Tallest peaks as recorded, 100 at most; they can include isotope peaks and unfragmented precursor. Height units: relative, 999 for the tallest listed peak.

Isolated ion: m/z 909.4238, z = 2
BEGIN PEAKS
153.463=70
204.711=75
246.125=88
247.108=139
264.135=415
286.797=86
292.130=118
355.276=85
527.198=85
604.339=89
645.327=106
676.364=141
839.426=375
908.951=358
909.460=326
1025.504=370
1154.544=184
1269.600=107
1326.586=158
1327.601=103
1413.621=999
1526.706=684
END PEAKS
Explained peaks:
264.14,a2
292.13,b2
676.36,y6
839.43,y7
1025.50,y8
1154.54,y9
1326.59,y11
1413.62,y12
1526.71,y13
Likeliest peptide: QYLSGDEWYSLEATR (prob. 99%)
Mods: none | Molecular formula: C81H116N20O28 | Precursor mass error: +3.4 ppm | Intensity explained: 67% | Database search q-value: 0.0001 | Protein match: Regulator of telomere elongation helicase 1 homolog (LOC113504442, A0A7E5WQU4) | Taxon: Trichoplusia ni | Observed mass: 1816.833 Da | Order not shown by the fragments: Q1-Y2, G5-D6, S10-R15

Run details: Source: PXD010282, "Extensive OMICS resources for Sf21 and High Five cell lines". Species in the dataset: Spodoptera frugiperda and Trichoplusia ni. Conditions of this sample: strain: High Five; material: cells; extract: tryptic peptides, high pH reversed-phase prefractionated; method: MaxQuant Andromeda peak list, HCD FTMS. The digesting enzyme was trypsin. Where isotope peaks gave a fragment's charge, it was converted to its singly charged m/z.